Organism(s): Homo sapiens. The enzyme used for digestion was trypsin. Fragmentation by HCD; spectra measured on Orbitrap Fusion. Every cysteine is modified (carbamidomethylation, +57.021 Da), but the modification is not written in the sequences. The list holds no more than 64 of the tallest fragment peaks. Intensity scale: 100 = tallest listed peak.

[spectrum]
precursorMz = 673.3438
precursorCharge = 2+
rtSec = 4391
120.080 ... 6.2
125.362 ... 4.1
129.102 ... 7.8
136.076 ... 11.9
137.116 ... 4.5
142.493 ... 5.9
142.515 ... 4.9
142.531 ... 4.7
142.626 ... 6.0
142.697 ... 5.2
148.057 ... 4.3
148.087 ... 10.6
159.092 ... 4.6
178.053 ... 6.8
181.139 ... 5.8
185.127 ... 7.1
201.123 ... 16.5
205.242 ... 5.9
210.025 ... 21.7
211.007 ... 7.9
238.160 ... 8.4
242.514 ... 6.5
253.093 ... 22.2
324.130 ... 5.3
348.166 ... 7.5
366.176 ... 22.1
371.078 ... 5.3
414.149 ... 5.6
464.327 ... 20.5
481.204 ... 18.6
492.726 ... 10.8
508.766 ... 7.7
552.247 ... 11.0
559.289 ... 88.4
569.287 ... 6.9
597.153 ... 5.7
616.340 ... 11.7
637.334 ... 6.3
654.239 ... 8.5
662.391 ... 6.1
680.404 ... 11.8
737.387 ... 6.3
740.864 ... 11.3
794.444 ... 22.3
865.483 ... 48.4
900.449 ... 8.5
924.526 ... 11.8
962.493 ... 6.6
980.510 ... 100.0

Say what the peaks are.
y1 at 181.139 | a2 at 201.123 | y2 at 238.160 | int(HD) at 253.093 | int(HDA) at 324.130 | b3-H2O at 348.166 | b3 at 366.176 | y4 at 464.327 | b4 at 481.204 | b5 at 552.247 | y10++ at 559.289 | y6-H2O at 662.391 | y6 at 680.404 | y7 at 794.444 | y8 at 865.483 | y9-H2O at 962.493 | y9 at 980.510

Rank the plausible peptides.
* DLHDANTDLIGR(+6) 99%

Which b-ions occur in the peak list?
b3, b4 and b5.

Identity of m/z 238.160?
The identity of the m/z 238.160 peak is y2: the last 2 residues (GR), charge 1+.